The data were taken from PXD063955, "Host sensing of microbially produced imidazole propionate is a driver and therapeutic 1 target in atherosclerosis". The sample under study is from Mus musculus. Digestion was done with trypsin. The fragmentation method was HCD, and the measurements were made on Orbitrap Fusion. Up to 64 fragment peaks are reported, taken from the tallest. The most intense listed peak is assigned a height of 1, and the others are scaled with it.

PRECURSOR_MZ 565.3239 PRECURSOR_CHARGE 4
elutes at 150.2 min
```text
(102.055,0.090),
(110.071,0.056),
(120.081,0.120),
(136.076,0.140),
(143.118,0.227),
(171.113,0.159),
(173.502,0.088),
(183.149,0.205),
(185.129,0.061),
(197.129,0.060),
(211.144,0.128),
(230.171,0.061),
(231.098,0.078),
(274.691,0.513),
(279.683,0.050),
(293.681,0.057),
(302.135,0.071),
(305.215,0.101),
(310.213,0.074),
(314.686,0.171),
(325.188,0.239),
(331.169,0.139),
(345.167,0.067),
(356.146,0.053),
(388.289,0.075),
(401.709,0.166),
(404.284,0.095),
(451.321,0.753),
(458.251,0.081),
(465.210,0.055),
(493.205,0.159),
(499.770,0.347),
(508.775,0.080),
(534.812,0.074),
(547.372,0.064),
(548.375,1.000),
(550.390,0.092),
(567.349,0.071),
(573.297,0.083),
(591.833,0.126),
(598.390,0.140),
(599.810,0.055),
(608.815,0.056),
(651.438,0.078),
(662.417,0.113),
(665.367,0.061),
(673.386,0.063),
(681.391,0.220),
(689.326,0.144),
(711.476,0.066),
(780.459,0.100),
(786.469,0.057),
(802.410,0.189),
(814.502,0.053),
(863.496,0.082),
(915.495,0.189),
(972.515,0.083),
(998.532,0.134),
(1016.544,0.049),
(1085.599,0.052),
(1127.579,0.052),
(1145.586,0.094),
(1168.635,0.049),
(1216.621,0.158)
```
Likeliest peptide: VAPEEHPVLLTEAPLNPK[TMTpro]
Confidence in the match: 90%
Next best: nothing close
Modified residues: a TMTpro tag on K18
Explained intensity: 45%
Cleavages seen: 6 of 17
Measured neutral mass: 2257.266 Da
Residues the ladder does not order: V1-A2, P3-L9, T11-L15
Fragment assignments: y1 at 451.321, y2 at 548.375, y2^2 at 274.691, y3 at 662.417, b2 at 171.113, b9 at 972.515, b10 at 1085.599, b11-H2O at 1168.635, a2 at 143.118, internal TEA at 302.135, internal PVL at 310.213, internal PLN at 325.188, internal PEE at 356.146, internal PEEH at 493.205, internal PEEHPV at 689.326, E immonium at 102.055, H immonium at 110.071, cleaved tag at 305.215